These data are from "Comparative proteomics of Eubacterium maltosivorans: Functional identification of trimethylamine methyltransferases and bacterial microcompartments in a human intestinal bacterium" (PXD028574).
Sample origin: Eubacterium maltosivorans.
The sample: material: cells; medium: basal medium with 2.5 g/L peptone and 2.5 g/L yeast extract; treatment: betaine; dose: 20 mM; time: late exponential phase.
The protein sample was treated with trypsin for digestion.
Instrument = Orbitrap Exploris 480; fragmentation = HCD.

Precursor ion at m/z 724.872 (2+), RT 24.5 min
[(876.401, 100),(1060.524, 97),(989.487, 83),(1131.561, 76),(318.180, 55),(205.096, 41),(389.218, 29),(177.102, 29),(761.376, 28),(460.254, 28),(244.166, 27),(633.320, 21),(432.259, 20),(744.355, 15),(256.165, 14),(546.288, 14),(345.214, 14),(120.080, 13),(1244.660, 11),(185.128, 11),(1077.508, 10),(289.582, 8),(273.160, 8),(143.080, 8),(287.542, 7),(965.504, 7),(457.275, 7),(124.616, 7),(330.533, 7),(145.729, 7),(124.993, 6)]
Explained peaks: y2 = 244.166, y3 = 345.214, y6 = 546.288, y7 = 633.320, y8 = 761.376, y9 = 876.401, y10 = 989.487, y11 = 1060.524, y12 = 1131.561, b2 = 205.096, b3 = 318.180, b4 = 389.218, b5 = 460.254, y8-NH3 = 744.355, a2 = 177.102, a5 = 432.259, internal-AA = 143.080, internal-IA = 185.128, internal-IAA = 256.165, Imm-F = 120.080
Assignment: GFIAALDQSGGSTPK
Estimated confidence: very strong
Monoisotopic mass: 1447.7307 Da; Intensity explained: 89%; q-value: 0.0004; Taxon: Eubacterium maltosivorans; Residues whose order the peaks leave open: G1-F2, G10-S12, P14-K15